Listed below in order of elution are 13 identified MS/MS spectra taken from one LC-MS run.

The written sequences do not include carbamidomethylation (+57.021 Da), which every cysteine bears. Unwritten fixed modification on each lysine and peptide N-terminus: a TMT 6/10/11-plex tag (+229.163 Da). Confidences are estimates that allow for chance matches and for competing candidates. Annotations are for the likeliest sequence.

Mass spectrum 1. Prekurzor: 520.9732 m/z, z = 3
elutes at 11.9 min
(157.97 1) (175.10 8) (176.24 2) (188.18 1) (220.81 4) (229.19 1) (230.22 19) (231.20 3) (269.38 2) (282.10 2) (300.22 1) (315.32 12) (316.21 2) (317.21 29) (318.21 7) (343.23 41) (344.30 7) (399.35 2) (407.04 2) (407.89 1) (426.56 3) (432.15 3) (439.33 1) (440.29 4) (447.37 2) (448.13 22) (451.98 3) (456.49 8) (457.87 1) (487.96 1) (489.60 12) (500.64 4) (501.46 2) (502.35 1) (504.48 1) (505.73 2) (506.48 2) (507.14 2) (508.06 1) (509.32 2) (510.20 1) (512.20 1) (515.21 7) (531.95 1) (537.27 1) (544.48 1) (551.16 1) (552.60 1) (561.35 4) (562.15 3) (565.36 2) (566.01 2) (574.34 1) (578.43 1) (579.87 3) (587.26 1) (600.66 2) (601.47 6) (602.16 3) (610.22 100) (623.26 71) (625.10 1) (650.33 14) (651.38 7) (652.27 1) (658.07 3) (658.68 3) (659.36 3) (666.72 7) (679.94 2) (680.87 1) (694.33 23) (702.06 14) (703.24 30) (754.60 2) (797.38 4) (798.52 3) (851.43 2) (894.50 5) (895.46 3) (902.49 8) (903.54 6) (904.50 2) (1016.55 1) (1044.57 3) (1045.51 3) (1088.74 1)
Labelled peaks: y1 = 175.10; a1 = 315.32; y3 = 317.21; b1 = 343.23; y4 = 432.15; b2 = 440.29; y8++ = 456.49; b8++ = 565.36; y11++ = 610.22; b9++ = 623.26; b4 or b10-NH3++ = 650.33; b11++ = 694.33; y7-NH3 = 797.38
Best match: LPPLPPREDAAR
Posterior probability: 99%
PTMs: only the fixed ones
Precursor error: -0.6 ppm
Bonds covered: 6 of 11
Species: Homo sapiens
Neutral mass: 1559.898 Da

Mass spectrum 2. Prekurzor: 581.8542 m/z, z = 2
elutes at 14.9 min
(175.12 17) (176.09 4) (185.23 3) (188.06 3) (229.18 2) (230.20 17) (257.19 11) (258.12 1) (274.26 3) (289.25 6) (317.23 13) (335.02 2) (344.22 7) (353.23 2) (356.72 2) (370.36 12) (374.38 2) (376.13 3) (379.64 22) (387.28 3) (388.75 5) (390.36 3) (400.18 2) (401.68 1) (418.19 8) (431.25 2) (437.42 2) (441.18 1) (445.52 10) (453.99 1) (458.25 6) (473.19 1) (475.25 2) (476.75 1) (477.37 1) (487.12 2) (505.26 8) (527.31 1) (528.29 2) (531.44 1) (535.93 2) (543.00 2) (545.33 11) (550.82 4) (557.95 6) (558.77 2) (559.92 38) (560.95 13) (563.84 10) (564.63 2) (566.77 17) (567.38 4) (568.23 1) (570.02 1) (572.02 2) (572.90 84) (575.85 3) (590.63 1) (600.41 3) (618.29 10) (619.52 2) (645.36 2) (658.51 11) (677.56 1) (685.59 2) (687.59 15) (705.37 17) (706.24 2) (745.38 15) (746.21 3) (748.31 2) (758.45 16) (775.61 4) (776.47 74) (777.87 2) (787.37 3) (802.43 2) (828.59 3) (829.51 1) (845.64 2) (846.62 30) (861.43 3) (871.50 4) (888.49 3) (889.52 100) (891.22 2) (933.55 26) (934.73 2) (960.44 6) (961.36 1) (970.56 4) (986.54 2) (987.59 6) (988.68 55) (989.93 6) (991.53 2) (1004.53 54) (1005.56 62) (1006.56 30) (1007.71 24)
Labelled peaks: y1 = 175.12; y2-NH3 = 257.19; y2 = 274.26; a1 = 289.25; b1 = 317.23; y3-NH3 = 370.36; y3 = 387.28; a2 = 390.36; b2 = 418.19; y4 = 458.25; b3 = 505.26; y5 = 545.33; precursor-H2O++ = 572.90; b4-H2O = 600.41; b4 = 618.29; y6 = 658.51; b5 = 705.37; b5 iso1 = 706.24; y7 = 745.38; y7 iso1 = 746.21; b6-H2O = 758.45; b6 = 776.47; y8-H2O = 828.59; y8 = 846.62; b7-H2O = 871.50; b7 = 889.52; b8-H2O = 970.56; b8 = 988.68
Best match: STSLSALVR
Posterior probability: 99%
PTMs: only the fixed ones
Precursor error: +1.6 ppm
Bonds covered: 8 of 8
Species: Homo sapiens
Neutral mass: 1161.694 Da

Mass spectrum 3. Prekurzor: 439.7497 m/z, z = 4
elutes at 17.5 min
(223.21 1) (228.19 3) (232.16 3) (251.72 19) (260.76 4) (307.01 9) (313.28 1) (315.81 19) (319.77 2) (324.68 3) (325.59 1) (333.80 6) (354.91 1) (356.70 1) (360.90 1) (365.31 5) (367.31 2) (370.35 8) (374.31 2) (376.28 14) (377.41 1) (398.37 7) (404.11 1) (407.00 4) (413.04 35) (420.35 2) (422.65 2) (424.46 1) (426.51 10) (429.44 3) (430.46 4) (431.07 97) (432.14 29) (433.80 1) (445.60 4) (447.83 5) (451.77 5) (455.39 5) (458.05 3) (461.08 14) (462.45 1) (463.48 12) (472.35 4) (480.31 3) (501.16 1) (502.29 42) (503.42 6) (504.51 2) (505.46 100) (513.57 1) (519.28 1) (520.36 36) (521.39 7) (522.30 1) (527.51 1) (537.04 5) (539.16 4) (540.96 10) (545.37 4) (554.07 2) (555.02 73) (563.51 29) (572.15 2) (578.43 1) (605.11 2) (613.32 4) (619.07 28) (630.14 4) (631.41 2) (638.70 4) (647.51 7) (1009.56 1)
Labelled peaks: y3++ = 260.76; b3++ = 333.80; b1 = 367.31; y1 = 376.28; y1 iso1 = 377.41; b4++ = 398.37; b5++ = 447.83; y2 = 463.48; b2 = 480.31; y3-H2O = 502.29; b6++ = 505.46; y3 = 520.36; y3 iso1 = 521.39; b7++ = 555.02; b8++ = 619.07; b9++ = 647.51
Best match: HLWEVDVQGSK
Posterior probability: 99%
PTMs: only the fixed ones
Precursor error: -1.4 ppm
Bonds covered: 10 of 10
Species: Homo sapiens
Neutral mass: 1754.970 Da

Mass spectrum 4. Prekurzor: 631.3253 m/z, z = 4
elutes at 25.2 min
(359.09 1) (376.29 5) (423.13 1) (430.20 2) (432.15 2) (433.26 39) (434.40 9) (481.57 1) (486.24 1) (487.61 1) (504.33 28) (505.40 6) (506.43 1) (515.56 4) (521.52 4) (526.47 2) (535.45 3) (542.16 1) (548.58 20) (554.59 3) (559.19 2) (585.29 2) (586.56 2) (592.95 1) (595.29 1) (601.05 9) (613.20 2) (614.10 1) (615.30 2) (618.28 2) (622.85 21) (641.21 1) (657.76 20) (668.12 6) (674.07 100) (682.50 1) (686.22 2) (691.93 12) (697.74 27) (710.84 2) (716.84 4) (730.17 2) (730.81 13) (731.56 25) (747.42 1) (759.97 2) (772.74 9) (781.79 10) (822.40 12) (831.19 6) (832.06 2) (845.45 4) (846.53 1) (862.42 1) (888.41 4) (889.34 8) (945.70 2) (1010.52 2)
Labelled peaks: y1 = 376.29; y2 = 433.26; y2 iso1 = 434.40; y3 = 504.33; y3 iso1 = 505.40; b8++ = 535.45; b9++ = 601.05; b10++ = 657.76; b11++ = 730.81; b12-H2O++ or b12-NH3++ = 772.74; b12++ = 781.79; b13-NH3++ or b13-H2O++ = 822.40; b13++ = 831.19; y6-NH3 = 845.45; y6-NH3 iso1 = 846.53; b14++ = 888.41; b15++ = 945.70
Best match: MHSPQTSAMLFTVDNEAGK
Posterior probability: 99%
PTMs: only the fixed ones
Precursor error: +0.4 ppm
Bonds covered: 11 of 18
Species: Homo sapiens
Neutral mass: 2521.272 Da

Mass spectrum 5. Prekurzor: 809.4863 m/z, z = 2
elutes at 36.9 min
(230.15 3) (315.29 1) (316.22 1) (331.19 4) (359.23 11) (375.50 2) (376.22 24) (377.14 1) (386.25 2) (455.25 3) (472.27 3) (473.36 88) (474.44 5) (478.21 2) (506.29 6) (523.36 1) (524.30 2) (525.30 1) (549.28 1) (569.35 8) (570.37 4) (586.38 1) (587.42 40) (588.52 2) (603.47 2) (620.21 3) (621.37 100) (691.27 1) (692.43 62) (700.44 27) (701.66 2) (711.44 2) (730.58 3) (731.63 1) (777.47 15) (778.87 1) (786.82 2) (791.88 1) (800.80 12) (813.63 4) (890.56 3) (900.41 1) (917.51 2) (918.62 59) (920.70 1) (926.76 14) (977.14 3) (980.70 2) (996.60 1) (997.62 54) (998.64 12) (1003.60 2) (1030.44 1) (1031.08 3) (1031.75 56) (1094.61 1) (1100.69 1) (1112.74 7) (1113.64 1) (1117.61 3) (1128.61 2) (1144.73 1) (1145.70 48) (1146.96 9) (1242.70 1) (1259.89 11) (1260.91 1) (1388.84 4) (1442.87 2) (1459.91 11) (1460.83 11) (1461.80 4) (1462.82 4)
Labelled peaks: a1 = 331.19; b1 = 359.23; y1 = 376.22; y1 iso1 = 377.14; y2 = 473.36; y2 iso1 = 474.44; a2 = 478.21; b2 = 506.29; y3-H2O = 569.35; y3 = 587.42; y3 iso1 = 588.52; b3-H2O = 603.47; b3 = 621.37; b4 = 692.43; y4 = 700.44; a5 = 777.47; precursor-H2O++ = 800.80; y5 = 813.63; a6 = 890.56; b6 = 918.62; y6 = 926.76; y7-NH3 = 980.70; y7 = 997.62; y7 iso1 = 998.64; a7 = 1003.60; b7 = 1031.75; y8 = 1112.74; y8 iso1 = 1113.64; a8 = 1117.61; b8 = 1145.70; y9 = 1259.89; y9 iso1 = 1260.91
Best match: EFDAILINPK
Posterior probability: 99%
PTMs: only the fixed ones
Precursor error: +2.3 ppm
Bonds covered: 9 of 9
Species: Homo sapiens
Neutral mass: 1616.958 Da

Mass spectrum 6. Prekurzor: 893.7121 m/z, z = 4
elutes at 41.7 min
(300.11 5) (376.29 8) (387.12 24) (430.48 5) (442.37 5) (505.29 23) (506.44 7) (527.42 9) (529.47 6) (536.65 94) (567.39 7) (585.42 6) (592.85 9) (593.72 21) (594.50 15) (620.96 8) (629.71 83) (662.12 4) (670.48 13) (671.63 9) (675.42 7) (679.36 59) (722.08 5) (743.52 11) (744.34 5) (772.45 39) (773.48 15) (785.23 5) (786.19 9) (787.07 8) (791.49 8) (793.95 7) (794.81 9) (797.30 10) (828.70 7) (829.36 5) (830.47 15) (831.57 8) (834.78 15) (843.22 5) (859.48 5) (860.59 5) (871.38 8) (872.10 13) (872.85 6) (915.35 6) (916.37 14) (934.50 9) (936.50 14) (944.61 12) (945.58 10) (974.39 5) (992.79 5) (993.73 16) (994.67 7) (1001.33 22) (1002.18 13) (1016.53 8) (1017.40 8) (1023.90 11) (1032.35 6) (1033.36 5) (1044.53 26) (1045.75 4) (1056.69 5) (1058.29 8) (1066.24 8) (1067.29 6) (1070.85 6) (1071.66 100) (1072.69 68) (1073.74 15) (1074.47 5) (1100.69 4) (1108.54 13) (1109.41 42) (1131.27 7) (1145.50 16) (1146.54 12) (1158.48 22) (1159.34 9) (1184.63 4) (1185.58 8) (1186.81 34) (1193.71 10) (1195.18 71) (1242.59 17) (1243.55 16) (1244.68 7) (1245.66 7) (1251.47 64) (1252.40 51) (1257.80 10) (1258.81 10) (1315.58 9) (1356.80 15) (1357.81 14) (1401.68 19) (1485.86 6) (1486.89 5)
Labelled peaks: y1 = 376.29; b2 = 442.37; y2 = 505.29; y2 iso1 = 506.44; b3 = 529.47; y9++ = 592.85; y4 = 675.42; b12++ = 743.52; y5 = 772.45; y5 iso1 = 773.48; b6 = 830.47; b6 iso1 = 831.57; y6 = 859.48; y14++ = 871.38; b7 or b16++ = 944.61; y7 = 974.39; y16++ = 993.73; b17++ = 1001.33; b18-H2O++ = 1056.69; y8 = 1071.66; y8 iso1 = 1072.69; y18++ = 1108.54; y9 = 1184.63; b9 = 1186.81; y20++ = 1193.71; b21++ = 1251.47; y21++ or b10 = 1257.80; b11 = 1356.80; b11 iso1 = 1357.81; b12 = 1485.86; b12 iso1 = 1486.89
Best match: VLSSTINNQAVETDEGIEEEIPDSPGIEK
Posterior probability: 99%
PTMs: only the fixed ones
Precursor error: -0.0 ppm
Bonds covered: 17 of 28
Species: Homo sapiens
Neutral mass: 3570.819 Da

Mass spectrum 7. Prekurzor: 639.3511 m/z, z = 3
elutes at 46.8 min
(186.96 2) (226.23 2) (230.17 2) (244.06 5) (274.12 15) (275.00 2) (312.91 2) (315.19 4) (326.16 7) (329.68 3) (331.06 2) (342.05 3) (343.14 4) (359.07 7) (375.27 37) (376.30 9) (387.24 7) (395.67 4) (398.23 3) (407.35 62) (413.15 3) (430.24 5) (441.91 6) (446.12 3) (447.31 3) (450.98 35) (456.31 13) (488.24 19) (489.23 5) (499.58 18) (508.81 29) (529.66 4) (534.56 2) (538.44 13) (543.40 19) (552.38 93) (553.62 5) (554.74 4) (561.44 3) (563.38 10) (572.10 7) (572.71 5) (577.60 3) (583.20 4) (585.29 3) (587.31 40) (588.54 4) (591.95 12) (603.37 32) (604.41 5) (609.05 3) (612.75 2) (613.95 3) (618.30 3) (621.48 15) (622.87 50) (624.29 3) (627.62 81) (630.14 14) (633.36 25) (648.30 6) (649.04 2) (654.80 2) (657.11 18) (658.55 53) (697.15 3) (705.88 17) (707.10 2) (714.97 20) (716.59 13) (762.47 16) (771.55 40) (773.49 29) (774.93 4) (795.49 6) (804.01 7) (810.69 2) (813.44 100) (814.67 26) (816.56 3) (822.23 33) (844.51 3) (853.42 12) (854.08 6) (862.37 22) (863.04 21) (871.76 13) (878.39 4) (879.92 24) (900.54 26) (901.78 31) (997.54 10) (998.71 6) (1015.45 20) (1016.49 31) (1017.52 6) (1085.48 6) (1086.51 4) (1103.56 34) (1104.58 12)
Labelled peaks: y2 = 274.12; a1 = 315.19; b1 = 343.14; y3 = 375.27; y3 iso1 = 376.30; y7++ = 407.35; y8++ = 450.98; b2 = 456.31; y4 = 488.24; y4 iso1 = 489.23; b8-H2O++ = 543.40; b8++ = 552.38; y10-H2O++ = 563.38; b3 = 587.31; b9-H2O++ = 591.95; y5 = 603.37; y5 iso1 = 604.41; y11++ = 630.14; precursor-H2O+++ = 633.36; b4 = 658.55; b11-H2O++ = 705.88; b11++ = 714.97; y6 = 716.59; b12-H2O++ = 762.47; b12++ = 771.55; b5 = 773.49; y7 = 813.44; b13++ = 822.23; b14++ = 871.76; y8 = 900.54; y9 = 1015.45; b7 = 1016.49; b7 iso1 = 1017.52; b8 = 1103.56; b8 iso1 = 1104.58
Best match: LLMADQDSPLDLTVR
Posterior probability: 99%
PTMs: only the fixed ones
Precursor error: +1.4 ppm
Bonds covered: 14 of 14
Species: Homo sapiens
Neutral mass: 1915.031 Da

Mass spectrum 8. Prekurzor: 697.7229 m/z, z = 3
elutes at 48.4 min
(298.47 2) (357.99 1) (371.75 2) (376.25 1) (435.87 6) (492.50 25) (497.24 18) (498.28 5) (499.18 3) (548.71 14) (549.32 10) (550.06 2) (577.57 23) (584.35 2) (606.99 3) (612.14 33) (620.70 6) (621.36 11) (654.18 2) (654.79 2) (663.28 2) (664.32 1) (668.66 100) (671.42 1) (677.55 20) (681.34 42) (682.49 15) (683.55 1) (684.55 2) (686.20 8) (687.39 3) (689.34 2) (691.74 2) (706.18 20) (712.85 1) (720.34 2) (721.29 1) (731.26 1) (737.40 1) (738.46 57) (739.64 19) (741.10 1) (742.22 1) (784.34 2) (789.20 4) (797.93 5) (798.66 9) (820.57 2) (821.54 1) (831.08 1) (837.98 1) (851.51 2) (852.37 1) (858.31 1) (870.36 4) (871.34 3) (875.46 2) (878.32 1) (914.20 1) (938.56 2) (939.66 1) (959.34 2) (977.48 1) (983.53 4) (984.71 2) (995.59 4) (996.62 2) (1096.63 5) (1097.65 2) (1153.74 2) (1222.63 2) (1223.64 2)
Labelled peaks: b8++ = 492.50; y5 = 497.24; b9++ = 548.71; b10++ = 577.57; b11-H2O++ = 612.14; y7-H2O = 663.28; b12-H2O++ = 668.66; b12++ = 677.55; y7 = 681.34; y7 iso1 = 682.49; b13++ = 706.18; y8-H2O = 720.34; y8-H2O iso1 = 721.29; y8 = 738.46; y8 iso1 = 739.64; y9 = 851.51; y9 iso1 = 852.37; b7 = 870.36; b7 iso1 = 871.34; b8 = 983.53; b8 iso1 = 984.71; y11 = 995.59; y11 iso1 = 996.62; b9 = 1096.63; b9 iso1 = 1097.65; b11-H2O = 1222.63
Best match: GPGGPFQLLGSLGPSPGPAR
Posterior probability: 99%
PTMs: only the fixed ones
Precursor error: -0.3 ppm
Bonds covered: 8 of 19
Species: Homo sapiens
Neutral mass: 2090.147 Da

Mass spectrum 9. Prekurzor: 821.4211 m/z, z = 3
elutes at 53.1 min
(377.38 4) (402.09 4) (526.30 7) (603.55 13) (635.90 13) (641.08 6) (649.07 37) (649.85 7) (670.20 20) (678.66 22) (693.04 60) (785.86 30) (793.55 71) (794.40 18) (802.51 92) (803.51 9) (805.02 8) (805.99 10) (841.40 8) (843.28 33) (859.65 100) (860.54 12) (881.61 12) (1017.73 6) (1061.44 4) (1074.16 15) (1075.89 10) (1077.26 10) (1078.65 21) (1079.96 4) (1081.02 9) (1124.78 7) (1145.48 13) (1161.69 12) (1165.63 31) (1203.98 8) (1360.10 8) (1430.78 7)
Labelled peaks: a4 = 603.55; b10++ = 649.07; y5 = 678.66; b11++ = 693.04; y14-H2O++ = 793.55; y14++ = 802.51; b6-H2O = 841.40; b6 = 859.65; b6 iso1 = 860.54; y9 = 1078.65; y10 = 1165.63
Best match: SGWAIDPFGHSPTMAYLLNR
Posterior probability: 90%
PTMs: only the fixed ones
Precursor error: -0.0 ppm
Bonds covered: 4 of 19
Species: Homo sapiens
Neutral mass: 2461.241 Da

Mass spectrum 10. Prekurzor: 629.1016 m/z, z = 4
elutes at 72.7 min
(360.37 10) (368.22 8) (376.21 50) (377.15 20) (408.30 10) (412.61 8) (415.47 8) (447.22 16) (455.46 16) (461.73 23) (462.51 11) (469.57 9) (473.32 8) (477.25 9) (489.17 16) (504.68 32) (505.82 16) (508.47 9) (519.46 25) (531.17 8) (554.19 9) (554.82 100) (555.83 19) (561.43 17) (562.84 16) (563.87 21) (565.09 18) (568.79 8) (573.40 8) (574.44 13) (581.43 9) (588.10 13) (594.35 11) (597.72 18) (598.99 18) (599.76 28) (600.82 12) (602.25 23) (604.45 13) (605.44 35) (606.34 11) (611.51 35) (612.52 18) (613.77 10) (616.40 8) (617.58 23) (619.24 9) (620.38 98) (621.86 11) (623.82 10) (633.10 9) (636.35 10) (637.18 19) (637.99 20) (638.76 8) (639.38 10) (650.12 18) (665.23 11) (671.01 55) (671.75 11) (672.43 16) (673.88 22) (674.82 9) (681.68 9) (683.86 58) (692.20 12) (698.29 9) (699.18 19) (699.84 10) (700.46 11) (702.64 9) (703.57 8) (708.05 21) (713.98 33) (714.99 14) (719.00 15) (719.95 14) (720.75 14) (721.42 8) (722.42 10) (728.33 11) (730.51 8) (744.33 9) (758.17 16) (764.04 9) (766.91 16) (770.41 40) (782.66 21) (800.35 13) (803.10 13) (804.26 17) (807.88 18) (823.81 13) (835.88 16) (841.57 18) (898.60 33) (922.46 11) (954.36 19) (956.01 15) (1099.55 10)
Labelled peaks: y1 = 376.21; y2 = 447.22; b6++ = 455.46; b7++ or y3 = 504.68; y9++ = 581.43; y4 = 605.44; y4 iso1 = 606.34; b9++ = 611.51; y13++ = 803.10; b14++ = 898.60
Best match: HSVEVQVNVMSENILTGAK
Posterior probability: 99%
PTMs: only the fixed ones
Precursor error: +1.9 ppm
Bonds covered: 7 of 18
Species: Homo sapiens
Neutral mass: 2512.377 Da

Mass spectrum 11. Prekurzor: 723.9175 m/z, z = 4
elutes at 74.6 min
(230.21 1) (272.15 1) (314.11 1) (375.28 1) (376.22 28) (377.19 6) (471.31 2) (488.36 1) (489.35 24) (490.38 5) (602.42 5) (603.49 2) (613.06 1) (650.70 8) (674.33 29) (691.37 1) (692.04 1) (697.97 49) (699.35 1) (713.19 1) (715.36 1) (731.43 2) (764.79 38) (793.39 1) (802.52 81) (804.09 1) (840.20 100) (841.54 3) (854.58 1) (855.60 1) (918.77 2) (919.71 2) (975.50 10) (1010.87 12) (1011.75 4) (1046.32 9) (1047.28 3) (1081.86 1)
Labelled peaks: y1 = 376.22; y1 iso1 = 377.19; y2 = 489.35; y2 iso1 = 490.38; y3 = 602.42; y3 iso1 = 603.49; y11++ = 697.97; y5 = 802.52; b17++ = 975.50; b18++ = 1010.87; b19++ = 1046.32
Best match: DDQVTVIGAGVTLHEALAAAELLK
Posterior probability: 90%
PTMs: only the fixed ones
Precursor error: +1.2 ppm
Bonds covered: 7 of 23
Species: Homo sapiens
Neutral mass: 2891.641 Da

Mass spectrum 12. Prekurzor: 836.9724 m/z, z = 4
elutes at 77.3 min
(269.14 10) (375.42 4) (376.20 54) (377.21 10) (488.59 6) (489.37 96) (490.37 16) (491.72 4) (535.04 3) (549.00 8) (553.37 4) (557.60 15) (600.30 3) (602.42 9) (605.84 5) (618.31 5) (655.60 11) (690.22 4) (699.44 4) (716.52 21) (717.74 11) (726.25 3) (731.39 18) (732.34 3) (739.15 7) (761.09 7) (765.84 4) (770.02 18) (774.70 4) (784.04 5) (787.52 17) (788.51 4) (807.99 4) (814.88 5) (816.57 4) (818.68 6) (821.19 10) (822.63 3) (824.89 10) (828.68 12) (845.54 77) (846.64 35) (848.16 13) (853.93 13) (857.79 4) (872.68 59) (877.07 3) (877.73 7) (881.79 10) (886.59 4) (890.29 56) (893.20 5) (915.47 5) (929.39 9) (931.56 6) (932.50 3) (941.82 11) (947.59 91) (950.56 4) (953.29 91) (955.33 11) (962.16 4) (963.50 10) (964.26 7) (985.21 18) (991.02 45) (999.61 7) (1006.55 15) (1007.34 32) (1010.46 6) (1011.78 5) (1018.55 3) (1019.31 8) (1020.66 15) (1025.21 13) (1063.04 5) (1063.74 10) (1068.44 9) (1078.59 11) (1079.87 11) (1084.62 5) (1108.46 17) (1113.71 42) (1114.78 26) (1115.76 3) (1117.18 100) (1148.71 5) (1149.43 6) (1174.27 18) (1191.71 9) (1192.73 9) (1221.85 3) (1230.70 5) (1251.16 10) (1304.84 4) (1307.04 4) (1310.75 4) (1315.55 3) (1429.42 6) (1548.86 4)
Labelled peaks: y1 = 376.20; y1 iso1 = 377.21; y2 = 489.37; y2 iso1 = 490.37; b4-H2O = 600.30; y3 = 602.42; b4 = 618.31; b11++ = 655.60; y4-NH3 = 699.44; y4 = 716.52; b5 = 731.39; b5 iso1 = 732.34; y11++ = 784.04; y5 = 787.52; y5 iso1 = 788.51; b6 = 845.54; b6 iso1 = 846.64; y6 = 886.59; b15++ = 890.29; b16++ = 963.50; b8 = 999.61; y15++ = 1018.55; y16++ = 1068.44; b9 = 1113.71; b9 iso1 = 1114.78; b19++ = 1148.71; b10-H2O = 1192.73; y20++ = 1251.16; y11-H2O = 1548.86
Best match: ISTSLNPGNPVNNQIFLQEYVANLLK
Posterior probability: 99%
PTMs: only the fixed ones
Precursor error: +1.8 ppm
Bonds covered: 16 of 25
Species: Homo sapiens
Neutral mass: 3343.860 Da

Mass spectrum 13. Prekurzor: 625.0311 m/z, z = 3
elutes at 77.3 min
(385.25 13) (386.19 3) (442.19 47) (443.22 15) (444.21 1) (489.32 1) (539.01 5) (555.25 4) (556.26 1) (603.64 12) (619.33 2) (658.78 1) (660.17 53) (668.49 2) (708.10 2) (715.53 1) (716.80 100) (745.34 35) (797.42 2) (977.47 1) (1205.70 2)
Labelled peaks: y3 = 385.25; y3 iso1 = 386.19; y4 = 442.19; y4 iso1 = 443.22; b8++ = 539.01; y5 = 555.25; y5 iso1 = 556.26; b9++ = 603.64; b10++ = 660.17; y6 = 668.49; b11++ = 716.80; b12++ = 745.34; y7 = 797.42; b7 = 977.47
Best match: GIFPEGFVELLGPLR
Posterior probability: 90%
PTMs: only the fixed ones
Precursor error: +0.1 ppm
Bonds covered: 6 of 14
Species: Homo sapiens
Neutral mass: 1872.071 Da

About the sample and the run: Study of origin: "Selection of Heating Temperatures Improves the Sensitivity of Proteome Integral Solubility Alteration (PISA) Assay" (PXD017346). This sample is of Homo sapiens origin. Conditions of this sample: material: cell line lysate. Digestion of the proteins employed trypsin. Spectra were recorded on Orbitrap Fusion using CID fragmentation. Low-resolution MS/MS; allow 0.5 m/z on fragment masses.